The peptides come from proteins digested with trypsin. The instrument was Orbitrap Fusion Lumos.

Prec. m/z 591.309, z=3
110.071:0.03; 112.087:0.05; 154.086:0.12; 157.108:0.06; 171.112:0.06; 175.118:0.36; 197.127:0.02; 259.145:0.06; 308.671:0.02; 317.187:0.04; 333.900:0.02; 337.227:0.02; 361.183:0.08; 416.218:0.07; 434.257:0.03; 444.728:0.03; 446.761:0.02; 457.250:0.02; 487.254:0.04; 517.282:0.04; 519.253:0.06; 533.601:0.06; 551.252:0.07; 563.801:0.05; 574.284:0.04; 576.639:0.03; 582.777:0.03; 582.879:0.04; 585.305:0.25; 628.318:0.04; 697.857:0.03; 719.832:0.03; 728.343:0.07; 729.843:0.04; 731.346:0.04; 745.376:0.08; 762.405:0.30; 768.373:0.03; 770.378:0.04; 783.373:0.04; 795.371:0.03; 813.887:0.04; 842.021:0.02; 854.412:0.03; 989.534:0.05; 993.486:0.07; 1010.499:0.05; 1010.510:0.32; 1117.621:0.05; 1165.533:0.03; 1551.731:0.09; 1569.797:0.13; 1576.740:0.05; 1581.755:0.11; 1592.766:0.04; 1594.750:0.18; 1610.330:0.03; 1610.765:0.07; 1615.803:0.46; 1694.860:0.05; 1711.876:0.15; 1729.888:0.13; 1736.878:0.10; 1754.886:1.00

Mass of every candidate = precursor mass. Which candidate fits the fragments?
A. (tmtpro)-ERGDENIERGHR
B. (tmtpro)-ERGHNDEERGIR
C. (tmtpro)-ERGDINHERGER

C, which is (tmtpro)-ERGDINHERGER. Matched b and y ions by option: 4 for A, 2 for B and 11 for C.

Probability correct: 99%
Fragment annotation: 175.118 [y1]; 1010.510 [y8]; 762.405 [b4]; 585.305 [parent-H2O³⁺]; 361.183 [y3]; 745.376 [b4-NH3]; 993.486 [y8-NH3]; 259.145 [y4²⁺]; 157.108 [y1-H2O]; 112.087 [imm. R-NH3]; 563.801 [b7²⁺]; 989.534 [b6]; 517.282 [y4]; 783.373 [y6]; 628.318 [b8²⁺]; 434.257 [b1]; 110.071 [imm. H]; 1165.533 [y10-NH3]; 697.857 [b9-NH3²⁺]; 582.777 [y10-H2O²⁺]